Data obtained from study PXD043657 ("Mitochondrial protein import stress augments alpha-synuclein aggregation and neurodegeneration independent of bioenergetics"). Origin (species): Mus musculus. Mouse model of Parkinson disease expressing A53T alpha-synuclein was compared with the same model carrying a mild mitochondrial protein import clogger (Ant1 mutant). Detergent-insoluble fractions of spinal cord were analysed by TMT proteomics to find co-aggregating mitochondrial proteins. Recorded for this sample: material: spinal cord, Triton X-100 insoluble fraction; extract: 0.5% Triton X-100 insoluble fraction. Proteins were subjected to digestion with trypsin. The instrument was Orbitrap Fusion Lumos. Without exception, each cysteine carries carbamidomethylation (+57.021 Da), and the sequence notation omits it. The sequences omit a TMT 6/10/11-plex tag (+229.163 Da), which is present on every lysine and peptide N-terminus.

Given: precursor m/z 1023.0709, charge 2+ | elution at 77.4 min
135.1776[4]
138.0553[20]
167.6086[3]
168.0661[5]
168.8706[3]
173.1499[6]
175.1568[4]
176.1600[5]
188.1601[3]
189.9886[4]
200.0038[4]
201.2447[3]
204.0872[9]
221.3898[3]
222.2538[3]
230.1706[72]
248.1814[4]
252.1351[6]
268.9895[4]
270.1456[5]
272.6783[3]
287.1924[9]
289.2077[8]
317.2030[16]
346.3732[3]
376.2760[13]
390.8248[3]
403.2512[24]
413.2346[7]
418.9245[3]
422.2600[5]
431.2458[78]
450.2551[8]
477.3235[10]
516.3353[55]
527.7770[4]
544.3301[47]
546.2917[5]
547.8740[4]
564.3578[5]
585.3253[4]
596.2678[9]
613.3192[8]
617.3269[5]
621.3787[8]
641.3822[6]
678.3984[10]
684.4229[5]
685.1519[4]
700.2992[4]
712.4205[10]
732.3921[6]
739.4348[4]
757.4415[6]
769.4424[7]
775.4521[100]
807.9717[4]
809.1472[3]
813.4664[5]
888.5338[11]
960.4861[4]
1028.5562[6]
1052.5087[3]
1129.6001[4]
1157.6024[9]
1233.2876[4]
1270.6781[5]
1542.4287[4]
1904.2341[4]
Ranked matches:
1. SNLPATAGSEIPGGSTK (99%)
Molecular formula: C82[13C]8H151N21[15N]2O30
Calculated mass: 2044.1206 Da
Mass error: +3.2 ppm
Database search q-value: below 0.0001
Source protein: Tight junction protein 2 (Tjp2, Q9Z0U1)
Measured neutral mass: 2044.127 Da
Fragment assignments: cleaved tag = 230.1706 | int. PAT-H2O = 252.1351 | int. PAT = 270.1456 | a1+ = 289.2077 | b1+ = 317.2030 | y1+ = 376.2760 | a2+ = 403.2512 | b2-H2O+ = 413.2346 | b2+ = 431.2458 | y2+ = 477.3235 | a3+ = 516.3353 | b3+ = 544.3301 | y3+ = 564.3578 | y4+ = 621.3787 | b4+ = 641.3822 | y5+ = 678.3984 | a5+ = 684.4229 | b5+ = 712.4205 | y6-H2O+ = 757.4415 | y6+ = 775.4521 | b6+ = 813.4664 | y7+ = 888.5338 | b9+ = 1028.5562 | a10+ = 1129.6001 | b10+ = 1157.6024 | b11+ = 1270.6781